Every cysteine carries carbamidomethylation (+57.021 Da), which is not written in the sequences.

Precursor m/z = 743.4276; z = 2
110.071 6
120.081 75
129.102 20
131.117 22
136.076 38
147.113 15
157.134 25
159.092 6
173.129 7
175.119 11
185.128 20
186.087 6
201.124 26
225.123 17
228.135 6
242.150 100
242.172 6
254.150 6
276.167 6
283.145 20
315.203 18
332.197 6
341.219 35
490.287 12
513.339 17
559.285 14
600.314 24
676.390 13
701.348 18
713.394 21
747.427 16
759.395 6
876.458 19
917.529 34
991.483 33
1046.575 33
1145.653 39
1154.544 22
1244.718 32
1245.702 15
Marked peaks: 147.11 y1+ +K; 490.29 y4+ +ELT; 676.39 y6+ +SV; 747.43 y7+ +A; 917.53 y9+ +GI; 1046.58 y10+ +E; 1145.65 y11+ +V; 1244.72 y12+ +V; 242.15 b2+ +IQ; 341.22 b3+ +V; 129.10 y1-H2O+; 225.12 b2-NH3+
Shortlist:
* IQVVEGIASVELTK (almost certain, 99%)
PTMs: none | Molecular formula: C66H116N16O22 | Explained intensity: 42% | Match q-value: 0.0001 | Protein's organism: Solanum lycopersicum | Order not fixed by the main ion series: I1-Q2, G6-I7, S9-V10, E11-T13
Likely interfering peptide: LAFYDYIGNNPAK (2+, m/z 743.37): 185.13 b2+; 315.20 y3+; 332.20 b3+; 600.31 y6+; 713.39 y7+; 876.46 y8+; 991.48 y9+; 1154.54 y10+

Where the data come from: The sample comes from Solanum lycopersicum. Sample conditions: strain: Micro-Tom; material: stamens from 10 mm floral buds. Digestion was done with trypsin. The instrument in this experiment was Q Exactive.